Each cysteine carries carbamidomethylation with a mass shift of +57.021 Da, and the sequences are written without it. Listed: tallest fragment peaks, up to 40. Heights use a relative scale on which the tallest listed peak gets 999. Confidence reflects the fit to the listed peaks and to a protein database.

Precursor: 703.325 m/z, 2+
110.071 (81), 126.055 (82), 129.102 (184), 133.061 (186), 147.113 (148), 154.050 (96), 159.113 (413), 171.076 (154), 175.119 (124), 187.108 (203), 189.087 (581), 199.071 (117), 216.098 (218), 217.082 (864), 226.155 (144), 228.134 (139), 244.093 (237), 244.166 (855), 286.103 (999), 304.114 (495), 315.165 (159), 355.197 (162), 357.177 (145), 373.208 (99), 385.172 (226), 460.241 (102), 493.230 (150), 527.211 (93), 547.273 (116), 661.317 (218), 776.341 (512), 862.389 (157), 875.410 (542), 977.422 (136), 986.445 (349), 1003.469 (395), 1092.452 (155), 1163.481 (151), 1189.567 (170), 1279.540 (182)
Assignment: SESVQVDNSSEPK (0.99)
Modified residues: none | Molecular formula: C56H92N16O26 | Share of listed intensity explained: 79% | Stretches of unproven order: S1-E2
Peak identities: 129.102 (y1-H2O), 147.113 (y1), 159.113 (internal-SV-CO), 187.108 (internal-SV), 189.087 (a2), 199.071 (b2-H2O), 217.082 (b2), 226.155 (y2-H2O), 228.134 (internal-VQ), 244.166 (y2), 286.103 (b3-H2O), 304.114 (b3), 315.165 (internal-SVQ), 355.197 (y3-H2O), 373.208 (y3), 385.172 (b4-H2O), 460.241 (y4), 493.230 (y9-H2O²⁺), 547.273 (y5), 661.317 (y6), 776.341 (y7), 875.410 (y8), 986.445 (y9-NH3), 1003.469 (y9), 1189.567 (y11)

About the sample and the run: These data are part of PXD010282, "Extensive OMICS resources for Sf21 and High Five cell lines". Organisms in this study: Spodoptera frugiperda and Trichoplusia ni. Recorded for this sample: strain: Sf21; material: cells; extract: tryptic peptides, high pH reversed-phase prefractionated; method: MaxQuant Andromeda peak list, HCD FTMS. The enzyme used for digestion was trypsin. Where isotope peaks gave a fragment's charge, it was converted to its singly charged m/z.